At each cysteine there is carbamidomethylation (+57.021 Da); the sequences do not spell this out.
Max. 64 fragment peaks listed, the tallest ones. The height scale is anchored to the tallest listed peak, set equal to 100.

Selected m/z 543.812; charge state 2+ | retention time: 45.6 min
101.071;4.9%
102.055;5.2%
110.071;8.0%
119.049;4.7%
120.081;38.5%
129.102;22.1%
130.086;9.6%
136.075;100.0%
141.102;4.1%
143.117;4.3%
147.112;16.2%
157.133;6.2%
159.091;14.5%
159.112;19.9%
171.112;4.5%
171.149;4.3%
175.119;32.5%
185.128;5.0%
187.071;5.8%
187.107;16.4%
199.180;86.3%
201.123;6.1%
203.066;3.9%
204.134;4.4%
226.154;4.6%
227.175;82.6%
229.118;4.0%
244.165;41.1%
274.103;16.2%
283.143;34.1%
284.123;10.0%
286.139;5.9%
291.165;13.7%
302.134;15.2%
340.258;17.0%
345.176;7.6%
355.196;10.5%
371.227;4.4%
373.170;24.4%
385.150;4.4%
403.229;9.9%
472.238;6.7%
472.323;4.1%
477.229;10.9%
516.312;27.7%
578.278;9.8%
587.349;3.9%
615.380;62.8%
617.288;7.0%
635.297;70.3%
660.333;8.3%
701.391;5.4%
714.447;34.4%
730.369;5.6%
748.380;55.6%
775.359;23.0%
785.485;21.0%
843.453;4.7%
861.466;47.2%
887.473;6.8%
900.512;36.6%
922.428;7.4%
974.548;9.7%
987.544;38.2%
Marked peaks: y1 +R = 175.119; y3 +LD = 403.229; y4 +L = 516.312; y5 +V = 615.380; y6 +V = 714.447; y7 +A = 785.485; y8 +D = 900.512; y9 +S = 987.544; b2 +VS = 187.107; b3 +D = 302.134; b4 +A = 373.170; b5 +V = 472.238; b3-H2O = 284.123; a2 = 159.112; a4 = 345.176; internal SDA = 274.103; internal DAV = 286.139
Interpretation: VSDAVVLLDR
Estimated confidence: 99%
Modified residues: none
Share of listed intensity explained: 31%
Backbone bonds with an ion: 8 of 9
Protein: Uridine 5'-monophosphate synthase (LOC116291302, A0A6P8HD47)
Measured neutral mass: 1085.609 Da

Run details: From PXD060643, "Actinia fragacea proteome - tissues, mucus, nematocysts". Source organism: Actinia fragacea. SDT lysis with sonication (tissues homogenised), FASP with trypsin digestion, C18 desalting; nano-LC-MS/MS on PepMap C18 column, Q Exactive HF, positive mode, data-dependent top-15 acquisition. Conditions of this sample: material: nematocysts; extract: SDT buffer protein extract, trypsin digest. The protein sample was treated with trypsin for digestion. The instrument was Q Exactive HF.